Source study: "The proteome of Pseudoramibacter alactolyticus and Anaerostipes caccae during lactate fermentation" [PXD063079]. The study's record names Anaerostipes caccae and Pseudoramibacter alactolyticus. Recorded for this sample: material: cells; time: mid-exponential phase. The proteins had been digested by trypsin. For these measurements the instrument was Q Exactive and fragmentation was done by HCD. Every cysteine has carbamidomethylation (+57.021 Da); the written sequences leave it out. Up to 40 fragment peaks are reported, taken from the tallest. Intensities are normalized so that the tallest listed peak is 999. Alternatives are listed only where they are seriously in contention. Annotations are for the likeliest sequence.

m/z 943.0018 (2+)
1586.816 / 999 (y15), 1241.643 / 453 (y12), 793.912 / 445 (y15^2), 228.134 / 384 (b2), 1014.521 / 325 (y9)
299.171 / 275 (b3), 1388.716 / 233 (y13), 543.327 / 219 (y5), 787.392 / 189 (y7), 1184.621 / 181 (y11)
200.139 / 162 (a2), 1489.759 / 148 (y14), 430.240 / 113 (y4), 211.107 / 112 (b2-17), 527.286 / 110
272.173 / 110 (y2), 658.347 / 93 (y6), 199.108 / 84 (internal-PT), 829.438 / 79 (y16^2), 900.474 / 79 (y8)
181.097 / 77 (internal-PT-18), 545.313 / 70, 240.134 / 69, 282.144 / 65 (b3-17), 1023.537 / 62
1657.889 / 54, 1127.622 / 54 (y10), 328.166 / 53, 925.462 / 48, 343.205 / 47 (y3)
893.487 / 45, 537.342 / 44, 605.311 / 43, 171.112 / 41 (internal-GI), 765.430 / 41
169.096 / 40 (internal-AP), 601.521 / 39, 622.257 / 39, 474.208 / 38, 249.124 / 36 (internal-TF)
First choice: NLAPTFGGINLEDISAPR
Posterior probability: 90%
Formula: C83H133N23O27
Precursor error: +7.9 ppm
Backbone bonds with an ion: 15 of 17
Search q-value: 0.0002
Protein match: Malic enzyme, NAD binding domain protein (ANACAC_02022, B0MEM7)
Position in protein: 122-139
Precursor neutral mass: 1883.989 Da